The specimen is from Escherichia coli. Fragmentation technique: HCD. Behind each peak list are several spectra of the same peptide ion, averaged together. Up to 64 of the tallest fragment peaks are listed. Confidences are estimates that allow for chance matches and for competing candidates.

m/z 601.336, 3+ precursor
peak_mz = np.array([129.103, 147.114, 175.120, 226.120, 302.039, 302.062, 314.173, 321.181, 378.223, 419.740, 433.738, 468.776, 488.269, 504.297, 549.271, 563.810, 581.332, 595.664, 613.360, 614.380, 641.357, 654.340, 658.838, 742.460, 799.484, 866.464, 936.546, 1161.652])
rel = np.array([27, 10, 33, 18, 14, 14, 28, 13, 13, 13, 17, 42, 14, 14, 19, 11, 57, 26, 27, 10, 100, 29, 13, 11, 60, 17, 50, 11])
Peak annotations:
- y1, 175.12
- y6, 742.46
- y7, 799.48
- y8, 936.55
- y8++, 468.78
- y10, 1161.65
- y10++, 581.33
- b4, 504.30
- b5, 641.36
- b5++, 321.18
- b7, 866.46
- b7++, 433.74
- b11++, 658.84
- a5, 613.36
- p-NH3+++, 595.66
- internal PQ, 226.12
Putative IDs: {"RVTFHPQHGQQVLVR": "99%"}
Modifications: none
Monoisotopic mass: 1800.9860 Da
Share of listed intensity explained: 71%
Bond coverage: 7 of 14
Stretches of unproven order: R1-F4, P6-Q7, V12-V14